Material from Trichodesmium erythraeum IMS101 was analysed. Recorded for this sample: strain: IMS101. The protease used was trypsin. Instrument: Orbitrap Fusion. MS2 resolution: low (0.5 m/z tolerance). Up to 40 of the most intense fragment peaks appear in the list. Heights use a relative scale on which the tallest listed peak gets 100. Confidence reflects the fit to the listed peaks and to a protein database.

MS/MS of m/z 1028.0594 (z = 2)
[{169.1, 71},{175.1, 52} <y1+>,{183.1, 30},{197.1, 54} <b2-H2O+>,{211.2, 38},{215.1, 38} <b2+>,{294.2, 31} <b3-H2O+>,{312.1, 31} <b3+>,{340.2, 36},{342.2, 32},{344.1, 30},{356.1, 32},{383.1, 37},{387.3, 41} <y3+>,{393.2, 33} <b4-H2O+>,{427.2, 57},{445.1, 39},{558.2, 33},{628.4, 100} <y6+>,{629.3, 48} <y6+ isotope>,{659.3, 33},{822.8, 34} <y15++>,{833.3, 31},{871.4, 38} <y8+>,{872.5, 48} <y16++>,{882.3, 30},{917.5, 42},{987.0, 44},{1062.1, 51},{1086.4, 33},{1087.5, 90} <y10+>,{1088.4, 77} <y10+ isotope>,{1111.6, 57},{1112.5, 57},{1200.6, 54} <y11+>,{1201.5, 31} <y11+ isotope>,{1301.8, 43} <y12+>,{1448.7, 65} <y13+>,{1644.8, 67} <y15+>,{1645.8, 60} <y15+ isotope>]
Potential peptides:
1. LTPVPVFTITDQN[Deamidated]GSPLVR [95%]
Elemental formula: C93H151N23O29
Explained intensity: 56%
Protein's organism: Trichodesmium erythraeum
Order not fixed by the main ion series: L1-T2, P5-V6, T10-D11, Q12-N13, G14-P16, L17-V18